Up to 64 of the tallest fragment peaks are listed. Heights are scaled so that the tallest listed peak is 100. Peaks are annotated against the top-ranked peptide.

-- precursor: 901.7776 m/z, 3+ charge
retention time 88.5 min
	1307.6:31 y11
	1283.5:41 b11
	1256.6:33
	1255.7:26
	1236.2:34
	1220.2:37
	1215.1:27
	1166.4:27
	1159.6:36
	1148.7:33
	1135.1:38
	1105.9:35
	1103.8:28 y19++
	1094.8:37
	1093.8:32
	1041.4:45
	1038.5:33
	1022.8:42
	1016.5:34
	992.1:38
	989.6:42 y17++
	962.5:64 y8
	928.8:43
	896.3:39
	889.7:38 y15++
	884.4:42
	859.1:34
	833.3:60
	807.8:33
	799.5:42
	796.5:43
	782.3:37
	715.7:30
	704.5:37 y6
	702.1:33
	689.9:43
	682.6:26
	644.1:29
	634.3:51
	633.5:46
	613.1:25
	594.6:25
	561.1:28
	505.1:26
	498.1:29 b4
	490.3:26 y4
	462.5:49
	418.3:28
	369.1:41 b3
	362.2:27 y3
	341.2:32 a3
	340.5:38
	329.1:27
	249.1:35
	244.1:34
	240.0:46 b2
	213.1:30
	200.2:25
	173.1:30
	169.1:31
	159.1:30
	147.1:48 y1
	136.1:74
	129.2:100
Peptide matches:
- (pyro)-QQEELDSLKQTIEESEETLKNTK (confidence 0.99)
Modifications: cyclisation to pyroglutamate on the N-terminus
Calculated mass: 2702.3134 Da
Precursor mass error: -0.9 ppm
Bond coverage: 12 of 22
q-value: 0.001
Neutral mass: 2702.311 Da
Residues the ladder does not order: Q1-Q2, L5-D6, S7-L8, K9-T11, E13-S15, T18-L19, N21-T22

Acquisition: The sample was sourced from Xenopus laevis. Sample conditions: material: egg extract; extract: biotinylated H3.3 N-terminal tail peptide pull-down, streptavidin beads. Peptides were produced with trypsin as the protease. Fragmentation was carried out by HCD, with Orbitrap Fusion as the instrument. Fragment m/z values are accurate only to about 0.5.